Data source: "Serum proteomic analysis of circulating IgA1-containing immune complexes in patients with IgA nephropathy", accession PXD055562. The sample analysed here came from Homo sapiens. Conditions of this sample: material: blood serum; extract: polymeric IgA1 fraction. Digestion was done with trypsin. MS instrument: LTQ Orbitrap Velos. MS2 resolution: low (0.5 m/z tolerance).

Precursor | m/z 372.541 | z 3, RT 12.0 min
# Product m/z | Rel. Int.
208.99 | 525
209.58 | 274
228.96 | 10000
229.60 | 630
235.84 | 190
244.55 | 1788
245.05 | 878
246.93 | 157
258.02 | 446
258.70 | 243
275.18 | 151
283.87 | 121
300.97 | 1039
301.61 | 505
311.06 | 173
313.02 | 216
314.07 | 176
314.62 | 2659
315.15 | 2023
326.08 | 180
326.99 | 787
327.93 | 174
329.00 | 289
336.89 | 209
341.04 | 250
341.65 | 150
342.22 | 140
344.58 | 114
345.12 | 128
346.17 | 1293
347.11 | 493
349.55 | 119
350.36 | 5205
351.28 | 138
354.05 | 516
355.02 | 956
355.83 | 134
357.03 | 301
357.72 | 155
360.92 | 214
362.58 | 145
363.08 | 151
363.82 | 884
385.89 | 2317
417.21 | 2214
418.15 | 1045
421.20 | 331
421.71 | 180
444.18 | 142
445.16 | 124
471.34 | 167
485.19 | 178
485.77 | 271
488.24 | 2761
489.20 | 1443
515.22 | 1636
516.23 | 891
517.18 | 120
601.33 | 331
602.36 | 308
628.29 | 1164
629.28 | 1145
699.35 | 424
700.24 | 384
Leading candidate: DTEAAIRALR
Posterior probability: 55%
Alternatives: none of these, probability 45%
Assignments: 350.36: y6++, 488.24: b5+, 314.62: y5++, 385.89: y7++, 417.21: b4+, 244.55: b5++, 346.17: b3+, 601.33: b6+